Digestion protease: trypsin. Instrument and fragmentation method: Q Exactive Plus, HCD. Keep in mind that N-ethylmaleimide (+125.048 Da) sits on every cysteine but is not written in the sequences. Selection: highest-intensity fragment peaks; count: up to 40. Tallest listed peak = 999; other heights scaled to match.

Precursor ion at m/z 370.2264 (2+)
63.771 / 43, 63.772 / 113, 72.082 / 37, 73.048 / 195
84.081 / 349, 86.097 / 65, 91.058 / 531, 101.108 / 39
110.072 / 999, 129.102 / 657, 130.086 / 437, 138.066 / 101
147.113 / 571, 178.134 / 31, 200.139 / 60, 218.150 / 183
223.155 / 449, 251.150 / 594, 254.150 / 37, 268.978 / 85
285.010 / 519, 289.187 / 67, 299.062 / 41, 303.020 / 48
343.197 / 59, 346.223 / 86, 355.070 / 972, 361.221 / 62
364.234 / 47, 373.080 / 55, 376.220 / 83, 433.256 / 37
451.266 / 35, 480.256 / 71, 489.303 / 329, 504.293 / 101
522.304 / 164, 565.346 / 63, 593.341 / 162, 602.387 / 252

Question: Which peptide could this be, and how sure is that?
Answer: HLLSAAK [99%]

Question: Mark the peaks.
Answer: {"y1": 147.113, "y2": 218.150, "y3": 289.187, "y4": 376.220, "y5": 489.303, "y6": 602.387, "b2": 251.150, "b3": 364.234, "b4": 451.266, "b5": 522.304, "b6": 593.341, "y1-H2O": 129.102, "y1-NH3": 130.086, "y2-H2O": 200.139, "b3-H2O": 346.223, "b4-H2O": 433.256, "b5-H2O": 504.293, "a2": 223.155, "a6": 565.346, "precursor-H2O 2+": 361.221, "int(LSAA)": 343.197, "K-NH3 immonium": 84.081, "L/I immonium": 86.097, "K immonium": 101.108, "H immonium": 110.072}